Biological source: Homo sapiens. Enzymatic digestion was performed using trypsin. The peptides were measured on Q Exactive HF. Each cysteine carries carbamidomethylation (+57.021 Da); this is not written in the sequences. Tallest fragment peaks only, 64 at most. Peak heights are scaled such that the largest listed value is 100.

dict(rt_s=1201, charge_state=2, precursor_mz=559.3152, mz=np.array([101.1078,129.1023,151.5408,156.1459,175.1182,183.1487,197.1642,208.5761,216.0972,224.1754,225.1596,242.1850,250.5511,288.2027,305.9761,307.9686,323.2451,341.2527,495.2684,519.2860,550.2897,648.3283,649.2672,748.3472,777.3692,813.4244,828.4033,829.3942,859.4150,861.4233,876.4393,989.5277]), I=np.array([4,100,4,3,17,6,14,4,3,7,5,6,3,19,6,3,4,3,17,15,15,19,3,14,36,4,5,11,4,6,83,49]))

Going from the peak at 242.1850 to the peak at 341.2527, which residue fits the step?
With a residue mass of 99.0684, valine (V) matches the gap of 99.0677.

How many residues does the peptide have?
It contains 9 residues.

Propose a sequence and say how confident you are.
KLVEESREK (prob. 99%)

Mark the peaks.
  101.1078 a1
  129.1023 y1-H2O
  224.1754 b2-H2O
  225.1596 b2-NH3
  242.1850 b2
  323.2451 b3-H2O
  341.2527 b3
  495.2684 y8^2
  519.2860 y4
  648.3283 y5
  777.3692 y6
  859.4150 y7-NH3
  876.4393 y7
  989.5277 y8

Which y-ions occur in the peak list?
y4, y5, y6, y7 and y8.

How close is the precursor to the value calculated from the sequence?
The calculated value is m/z 559.3142, and the resulting error is +1.8 ppm.

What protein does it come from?
Ras suppressor protein 1 (RSU1, Q15404), residues 7 to 15.

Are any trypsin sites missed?
2, namely after K1 and R7.